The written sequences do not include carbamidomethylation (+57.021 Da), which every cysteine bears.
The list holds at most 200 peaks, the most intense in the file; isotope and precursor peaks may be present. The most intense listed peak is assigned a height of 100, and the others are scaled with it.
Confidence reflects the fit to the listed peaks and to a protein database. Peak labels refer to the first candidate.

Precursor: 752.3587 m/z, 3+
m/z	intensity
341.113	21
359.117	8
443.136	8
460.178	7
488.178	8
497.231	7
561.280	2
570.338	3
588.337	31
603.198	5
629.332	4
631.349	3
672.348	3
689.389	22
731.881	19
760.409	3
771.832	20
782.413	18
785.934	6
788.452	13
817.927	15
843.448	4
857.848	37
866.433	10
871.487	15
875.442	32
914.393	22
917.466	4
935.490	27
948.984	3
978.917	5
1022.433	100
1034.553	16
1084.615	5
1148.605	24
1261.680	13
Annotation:
* 341.113 = b3-H2O
* 359.117 = b3
* 488.178 = b4-H2O
* 588.337 = y5
* 603.198 = b5-H2O
* 631.349 = y11^2
* 672.348 = y6-NH3
* 689.389 = y6
* 731.881 = y13^2
* 782.413 = y14^2
* 788.452 = y7
* 817.927 = y15^2
* 843.448 = y16-CH4SO^2
* 866.433 = y16-H2O^2
* 871.487 = y8-CH4SO
* 875.442 = y16^2
* 917.466 = y8-H2O
* 935.490 = y8
* 948.984 = y17^2
* 1034.553 = y9
* 1148.605 = y10
* 1261.680 = y11
Ranking:
1. EDNFDATSNLNVM(ox)VTPTDKK, almost certain, 99%
Formula: C94H151N25O37S | Monoisotopic mass: 2254.0423 Da | Mass error: +5.3 ppm | Share of listed intensity explained: 58% | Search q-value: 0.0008 | Observed mass: 2254.054 Da | Cleavage: one end was not made by the enzyme | Stretches of unproven order: E1-N3, S8-N9, P16-K20

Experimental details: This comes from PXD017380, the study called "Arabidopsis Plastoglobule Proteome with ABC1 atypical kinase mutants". The sample analysed here came from Arabidopsis thaliana. Conditions of this sample: strain: Col-0; time: 2.5 weeks growth; medium: soil, 16 hour photoperiod. Protease used: trypsin. Measurements were performed with Q Exactive as the instrument.